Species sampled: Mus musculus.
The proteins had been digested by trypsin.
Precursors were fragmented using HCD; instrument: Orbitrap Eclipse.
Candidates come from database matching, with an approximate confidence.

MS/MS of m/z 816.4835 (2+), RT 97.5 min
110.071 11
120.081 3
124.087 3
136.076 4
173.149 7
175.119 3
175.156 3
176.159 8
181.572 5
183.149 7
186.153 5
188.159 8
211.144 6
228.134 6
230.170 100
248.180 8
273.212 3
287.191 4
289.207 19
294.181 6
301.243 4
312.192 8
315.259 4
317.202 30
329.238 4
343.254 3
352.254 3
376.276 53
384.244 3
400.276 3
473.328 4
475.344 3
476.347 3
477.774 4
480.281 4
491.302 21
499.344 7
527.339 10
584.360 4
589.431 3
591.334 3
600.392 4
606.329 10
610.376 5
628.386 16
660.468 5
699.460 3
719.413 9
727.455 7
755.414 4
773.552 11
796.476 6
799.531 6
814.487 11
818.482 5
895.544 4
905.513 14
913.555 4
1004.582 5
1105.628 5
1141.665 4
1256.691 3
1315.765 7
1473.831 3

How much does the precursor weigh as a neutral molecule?
Mass (neutral) 1630.952 Da, computed as (m/z − 1.00728) × 2.

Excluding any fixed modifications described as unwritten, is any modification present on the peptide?
Yes, list a TMT 6/10/11-plex tag on the N-terminus and a TMT 6/10/11-plex tag on K11.

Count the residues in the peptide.
A total of 11 residues.

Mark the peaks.
- int PL-CO, 183.149
- int PL, 211.144
- tag ion, 230.170
- a1+, 289.207
- int PLT-H2O, 294.181
- int PLT, 312.192
- b1+, 317.202
- y1+, 376.276
- y2+, 491.302
- a3+, 499.344
- b3+, 527.339
- a4+, 600.392
- y3+, 606.329
- b4-H2O+, 610.376
- b4+, 628.386
- a5+, 699.460
- y4+, 719.413
- b5+, 727.455
- b6-H2O+, 796.476
- b6+, 814.487
- y5+, 818.482
- b7-H2O+, 895.544
- y6+, 905.513
- b7+, 913.555
- y7+, 1004.582
- y8+, 1105.628
- b9+, 1141.665
- b10+, 1256.691
- y10+, 1315.765

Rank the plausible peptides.
(+229.16)-SPLTVSVIDDK(+229.16)
Confidence: confident
Runners-up: none found